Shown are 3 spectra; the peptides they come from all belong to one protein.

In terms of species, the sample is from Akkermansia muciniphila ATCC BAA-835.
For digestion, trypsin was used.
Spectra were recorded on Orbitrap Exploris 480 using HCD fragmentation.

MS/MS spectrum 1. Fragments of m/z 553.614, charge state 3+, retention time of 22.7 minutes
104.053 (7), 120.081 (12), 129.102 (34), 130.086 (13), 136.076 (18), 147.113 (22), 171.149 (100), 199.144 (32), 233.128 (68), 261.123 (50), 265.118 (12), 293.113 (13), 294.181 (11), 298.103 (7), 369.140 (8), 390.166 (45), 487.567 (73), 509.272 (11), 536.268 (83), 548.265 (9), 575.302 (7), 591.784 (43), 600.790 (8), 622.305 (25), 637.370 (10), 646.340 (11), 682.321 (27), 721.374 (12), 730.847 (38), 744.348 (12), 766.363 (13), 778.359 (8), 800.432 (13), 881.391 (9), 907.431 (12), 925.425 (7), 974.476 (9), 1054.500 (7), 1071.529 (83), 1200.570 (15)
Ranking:
1) VVPYEPC[Propionamide]YKNTFK (confidence 90%)
Assignments: F immonium 120.081, y1-H2O 129.102, y1-NH3 130.086, Y immonium 136.076, y1 147.113, a2 171.149, b2 199.144, int(PY-CO) 233.128, int(PY) 261.123, int(YE-CO) 265.118, int(YE) 293.113, y2 294.181, int(PYE) 390.166, y11+++ 487.567, y4 509.272, y8++ 536.268, y9-H2O++ 591.784, y9++ 600.790, y5 637.370, y10++ 682.321, y11++ 730.847, int(PC[Propionamide]YKNT) 778.359, y6 800.432, y7 974.476, y8-NH3 1054.500, y8 1071.529, y9 1200.570

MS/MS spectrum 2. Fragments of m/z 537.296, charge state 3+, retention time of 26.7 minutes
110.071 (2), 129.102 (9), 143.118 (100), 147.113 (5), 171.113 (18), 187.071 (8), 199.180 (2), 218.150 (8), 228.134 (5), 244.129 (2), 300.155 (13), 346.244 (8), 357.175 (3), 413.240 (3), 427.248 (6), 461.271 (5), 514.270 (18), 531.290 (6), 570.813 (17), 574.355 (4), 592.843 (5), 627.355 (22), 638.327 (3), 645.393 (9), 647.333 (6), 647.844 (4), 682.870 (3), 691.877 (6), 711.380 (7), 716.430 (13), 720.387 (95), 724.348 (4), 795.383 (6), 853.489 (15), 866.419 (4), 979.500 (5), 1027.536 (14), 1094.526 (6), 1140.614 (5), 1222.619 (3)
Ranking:
1) GIGEILC[Propionamide]HAAIDKAK (confidence 90%)
Assignments: H immonium 110.071, y1-H2O 129.102, a2 143.118, y1 147.113, b2 171.113, int(GE) 187.071, y2 218.150, b3 228.134, int(DK) 244.129, int(IGE) 300.155, y3 346.244, b4 357.175, int(IGEI) 413.240, y8++ 427.248, y4 461.271, y9++ 514.270, prec-H2O+++ 531.290, y10++ 570.813, y5 574.355, y11++ 627.355, y6 645.393, y12-H2O++ 682.870, y12++ 691.877, y13-H2O++ 711.380, y7 716.430, y13++ 720.387, y8 853.489, y9 1027.536, y10 1140.614

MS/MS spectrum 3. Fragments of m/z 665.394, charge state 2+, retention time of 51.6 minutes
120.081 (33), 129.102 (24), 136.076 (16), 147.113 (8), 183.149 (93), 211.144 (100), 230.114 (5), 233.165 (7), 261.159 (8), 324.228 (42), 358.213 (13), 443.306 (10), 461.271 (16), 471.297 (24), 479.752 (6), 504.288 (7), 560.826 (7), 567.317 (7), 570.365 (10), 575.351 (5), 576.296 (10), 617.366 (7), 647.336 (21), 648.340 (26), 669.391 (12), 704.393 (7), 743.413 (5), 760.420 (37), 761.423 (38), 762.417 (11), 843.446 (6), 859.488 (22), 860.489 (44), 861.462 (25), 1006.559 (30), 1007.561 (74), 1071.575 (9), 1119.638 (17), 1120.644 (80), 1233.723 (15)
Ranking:
1) PLLFVLADGKEK (confidence 99%)
Assignments: F immonium 120.081, y1-H2O 129.102, y1 147.113, a2 183.149, b2 211.144, int(LF-CO) 233.165, int(LF) 261.159, b3 324.228, y4 461.271, b4 471.297, b5 570.365, y5 576.296, y6 647.336, y7 760.420, y8 859.488, y9 1006.559, y10 1119.638

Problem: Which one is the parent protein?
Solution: Transcriptional regulator, MarR family with acetyltransferase activity (Amuc_0834, B2UQD2).

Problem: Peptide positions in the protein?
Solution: PLLFVLADGKEK (44-55), VVPYEPCYKNTFK (167-179), GIGEILCHAAIDKAK (254-268).

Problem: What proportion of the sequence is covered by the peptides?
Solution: 40 of its 318 residues (13%).